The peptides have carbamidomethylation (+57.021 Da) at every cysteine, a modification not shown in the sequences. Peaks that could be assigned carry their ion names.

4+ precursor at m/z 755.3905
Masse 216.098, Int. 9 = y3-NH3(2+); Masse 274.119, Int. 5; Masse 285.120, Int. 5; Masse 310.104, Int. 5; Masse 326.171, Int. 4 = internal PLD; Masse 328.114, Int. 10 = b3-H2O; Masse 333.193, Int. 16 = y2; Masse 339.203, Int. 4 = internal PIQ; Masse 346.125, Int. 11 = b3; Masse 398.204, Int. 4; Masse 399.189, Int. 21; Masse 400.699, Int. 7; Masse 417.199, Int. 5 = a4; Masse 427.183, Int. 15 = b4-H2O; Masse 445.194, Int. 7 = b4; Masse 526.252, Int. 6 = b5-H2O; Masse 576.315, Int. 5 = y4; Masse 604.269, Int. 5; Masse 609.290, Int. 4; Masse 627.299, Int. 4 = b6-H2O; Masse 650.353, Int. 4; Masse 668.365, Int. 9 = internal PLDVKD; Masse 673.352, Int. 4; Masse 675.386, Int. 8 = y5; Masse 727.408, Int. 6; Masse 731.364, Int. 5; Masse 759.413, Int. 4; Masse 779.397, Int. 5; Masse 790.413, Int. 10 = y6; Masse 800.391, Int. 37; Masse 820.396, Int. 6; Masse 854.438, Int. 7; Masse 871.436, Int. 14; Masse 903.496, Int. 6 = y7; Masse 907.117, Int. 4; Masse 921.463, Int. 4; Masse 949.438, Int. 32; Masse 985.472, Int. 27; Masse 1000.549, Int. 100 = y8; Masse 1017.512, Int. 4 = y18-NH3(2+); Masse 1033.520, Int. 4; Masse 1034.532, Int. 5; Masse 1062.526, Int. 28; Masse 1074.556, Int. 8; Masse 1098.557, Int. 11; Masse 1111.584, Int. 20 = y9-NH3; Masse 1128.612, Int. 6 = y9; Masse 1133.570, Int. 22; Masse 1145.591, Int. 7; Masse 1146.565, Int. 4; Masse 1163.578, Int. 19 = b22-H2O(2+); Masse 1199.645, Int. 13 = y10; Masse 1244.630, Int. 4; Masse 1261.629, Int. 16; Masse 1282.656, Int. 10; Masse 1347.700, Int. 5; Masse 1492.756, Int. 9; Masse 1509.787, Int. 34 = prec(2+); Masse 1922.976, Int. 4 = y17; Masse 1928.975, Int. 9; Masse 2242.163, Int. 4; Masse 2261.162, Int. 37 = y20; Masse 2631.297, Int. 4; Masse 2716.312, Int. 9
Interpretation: ETDVVTLPIQHDSAAELAQPLDVKDWK (very likely)
Elemental formula: C134H212N34O45 | Precursor error: -0.6 ppm | Explained intensity: 49% | Bond coverage: 12 of 26 | Order taken from the database: E1-D3, V5-L7, P8-Q10, H11-L17, K24-D25, W26-K27

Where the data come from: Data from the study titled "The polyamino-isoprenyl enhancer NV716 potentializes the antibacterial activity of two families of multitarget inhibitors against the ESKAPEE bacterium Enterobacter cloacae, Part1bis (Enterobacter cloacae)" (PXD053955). Sample: Enterobacter cloacae. Sample conditions: strain: ATCC 23355; material: cell lysate; extract: streptavidin enrichment of click-labelled proteins. Protease used: trypsin. Instrument used: Q Exactive Plus. Note that fragments of known charge are reported as if singly charged.